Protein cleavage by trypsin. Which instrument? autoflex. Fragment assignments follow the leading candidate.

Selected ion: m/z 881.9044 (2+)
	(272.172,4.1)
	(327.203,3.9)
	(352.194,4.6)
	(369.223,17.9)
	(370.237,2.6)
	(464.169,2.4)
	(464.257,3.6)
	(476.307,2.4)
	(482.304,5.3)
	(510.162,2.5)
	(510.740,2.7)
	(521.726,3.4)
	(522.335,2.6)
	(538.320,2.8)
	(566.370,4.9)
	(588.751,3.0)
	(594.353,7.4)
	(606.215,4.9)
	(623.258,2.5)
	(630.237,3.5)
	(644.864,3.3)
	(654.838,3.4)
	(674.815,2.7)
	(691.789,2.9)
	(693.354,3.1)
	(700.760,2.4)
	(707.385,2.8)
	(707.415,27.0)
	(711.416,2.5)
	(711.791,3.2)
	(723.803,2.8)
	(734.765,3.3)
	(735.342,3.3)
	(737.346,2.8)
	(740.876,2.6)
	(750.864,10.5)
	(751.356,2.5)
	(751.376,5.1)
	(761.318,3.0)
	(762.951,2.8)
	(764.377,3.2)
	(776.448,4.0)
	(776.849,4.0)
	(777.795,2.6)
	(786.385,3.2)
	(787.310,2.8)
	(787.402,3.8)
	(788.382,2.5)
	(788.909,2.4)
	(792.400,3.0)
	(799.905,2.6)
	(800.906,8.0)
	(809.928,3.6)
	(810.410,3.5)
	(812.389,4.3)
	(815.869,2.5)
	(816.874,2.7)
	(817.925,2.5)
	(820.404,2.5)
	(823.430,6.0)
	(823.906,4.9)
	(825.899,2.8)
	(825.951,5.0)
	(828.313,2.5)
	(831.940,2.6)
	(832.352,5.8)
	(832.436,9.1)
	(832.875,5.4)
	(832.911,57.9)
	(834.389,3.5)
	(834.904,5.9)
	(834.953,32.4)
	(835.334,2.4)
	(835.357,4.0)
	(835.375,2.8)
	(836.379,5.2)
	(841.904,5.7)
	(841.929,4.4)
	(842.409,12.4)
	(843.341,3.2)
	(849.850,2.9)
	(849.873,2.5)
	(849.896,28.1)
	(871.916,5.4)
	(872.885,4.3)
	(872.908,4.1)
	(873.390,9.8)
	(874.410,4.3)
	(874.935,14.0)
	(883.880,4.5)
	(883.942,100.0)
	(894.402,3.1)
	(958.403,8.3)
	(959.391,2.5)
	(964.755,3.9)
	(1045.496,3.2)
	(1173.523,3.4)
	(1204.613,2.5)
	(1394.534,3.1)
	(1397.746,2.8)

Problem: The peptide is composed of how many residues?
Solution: 14 residues.

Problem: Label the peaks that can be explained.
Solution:
272.172 y2+
369.223 y3+
482.304 y4+
707.415 y6+
874.410 y7+
693.354 y11++
750.864 y12++
761.318 b6+
352.194 y3-NH3+
958.403 b8-H3PO4+
832.911 prec-H3PO4++
849.896 prec-CH4SO++
872.885 prec-H2O++
873.390 prec-NH3++

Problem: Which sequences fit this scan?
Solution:
- M(ox)DDNLRQS(ph)PQLPPR - very strong